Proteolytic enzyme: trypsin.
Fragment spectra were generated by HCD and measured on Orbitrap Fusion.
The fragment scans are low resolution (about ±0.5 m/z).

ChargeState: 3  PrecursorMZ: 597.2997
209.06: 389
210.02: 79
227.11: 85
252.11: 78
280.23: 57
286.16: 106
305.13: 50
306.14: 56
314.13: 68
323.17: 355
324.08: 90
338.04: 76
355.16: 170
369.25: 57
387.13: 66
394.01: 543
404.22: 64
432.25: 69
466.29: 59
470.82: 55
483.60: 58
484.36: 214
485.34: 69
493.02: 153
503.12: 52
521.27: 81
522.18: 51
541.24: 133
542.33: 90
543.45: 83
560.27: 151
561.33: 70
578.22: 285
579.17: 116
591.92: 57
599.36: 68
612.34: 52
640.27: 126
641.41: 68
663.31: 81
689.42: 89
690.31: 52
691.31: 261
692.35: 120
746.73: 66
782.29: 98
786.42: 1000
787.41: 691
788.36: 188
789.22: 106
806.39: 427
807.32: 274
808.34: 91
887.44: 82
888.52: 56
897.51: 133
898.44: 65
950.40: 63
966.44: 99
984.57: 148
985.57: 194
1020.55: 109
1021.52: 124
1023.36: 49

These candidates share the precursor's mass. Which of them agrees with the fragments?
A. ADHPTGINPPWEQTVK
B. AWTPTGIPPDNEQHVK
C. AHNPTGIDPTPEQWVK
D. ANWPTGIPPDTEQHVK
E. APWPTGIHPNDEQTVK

Candidate C, AHNPTGIDPTPEQWVK.

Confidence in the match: 0.99
Assigned peaks: 209.06 (b2) | 305.13 (b3-H2O) | 306.14 (b3-NH3) | 323.17 (b3) | 394.01 (y6(2+)) | 432.25 (y3) | 493.02 (y8(2+)) | 521.27 (b5) | 541.24 (y9-H2O(2+)) | 560.27 (y4) | 561.33 (y4 13C) | 578.22 (b6) | 579.17 (b6 13C) | 663.31 (a7) | 689.42 (y5) | 690.31 (y5 13C) | 691.31 (b7) | 692.35 (b7 13C) | 786.42 (y6) | 806.39 (b8) | 807.32 (b8 13C) | 887.44 (y7) | 888.52 (y7 13C) | 984.57 (y8)